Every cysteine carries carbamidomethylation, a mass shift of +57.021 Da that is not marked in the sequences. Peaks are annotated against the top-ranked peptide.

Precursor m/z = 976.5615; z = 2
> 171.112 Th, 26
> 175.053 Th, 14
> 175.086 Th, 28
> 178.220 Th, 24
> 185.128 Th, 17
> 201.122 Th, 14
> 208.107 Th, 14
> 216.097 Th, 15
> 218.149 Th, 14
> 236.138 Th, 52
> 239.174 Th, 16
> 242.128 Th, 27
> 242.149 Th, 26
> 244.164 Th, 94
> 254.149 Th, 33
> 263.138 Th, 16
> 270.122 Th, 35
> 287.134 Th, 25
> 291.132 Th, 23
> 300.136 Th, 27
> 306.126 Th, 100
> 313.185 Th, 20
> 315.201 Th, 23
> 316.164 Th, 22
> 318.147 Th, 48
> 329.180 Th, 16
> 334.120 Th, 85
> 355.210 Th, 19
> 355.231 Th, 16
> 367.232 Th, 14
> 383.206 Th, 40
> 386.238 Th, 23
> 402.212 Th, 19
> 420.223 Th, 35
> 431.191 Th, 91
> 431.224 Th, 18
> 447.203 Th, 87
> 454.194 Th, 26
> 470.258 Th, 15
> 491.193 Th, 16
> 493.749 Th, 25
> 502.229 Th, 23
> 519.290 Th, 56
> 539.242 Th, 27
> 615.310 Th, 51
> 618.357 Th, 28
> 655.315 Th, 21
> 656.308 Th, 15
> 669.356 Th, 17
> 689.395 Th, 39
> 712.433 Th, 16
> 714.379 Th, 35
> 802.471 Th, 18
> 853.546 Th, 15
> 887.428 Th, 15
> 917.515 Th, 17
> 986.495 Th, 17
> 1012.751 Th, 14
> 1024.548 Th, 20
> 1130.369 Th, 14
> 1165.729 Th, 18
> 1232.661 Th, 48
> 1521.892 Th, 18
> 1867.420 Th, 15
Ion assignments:
m/z 244.164: y2
m/z 254.149: b2-CH4SO
m/z 300.136: b2-H2O
m/z 315.201: y3
m/z 318.147: b2
m/z 367.232: b3-CH4SO
m/z 386.238: y4
m/z 493.749: b8 2+
m/z 656.308: b5-H2O
m/z 853.546: y8
m/z 986.495: b8
m/z 1165.729: y11
m/z 1521.892: y14
Peptide: (ac)-M(ox)KIQDIQAIQLLLAAPK
Conf.: firm
PTMs: acetylation on the N-terminus and oxidation on M1
Calculated mass: 1951.1176 Da
Mass error: -4.7 ppm
Matched intensity: 20%
Backbone bonds with an ion: 8 of 16
Protein: Phosphoesterase, RecJ domain protein (Fjoh_2370, A5FHC2)
Organism: Flavobacterium johnsoniae
Precursor neutral mass: 1951.108 Da
Residues the ladder does not order: M1-K2, Q4-I6, Q7-A8, Q10-L13, P16-K17

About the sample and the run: Species: Flavobacterium johnsoniae UW101. Digestion protease: trypsin. The peptides were measured on Orbitrap Fusion Lumos.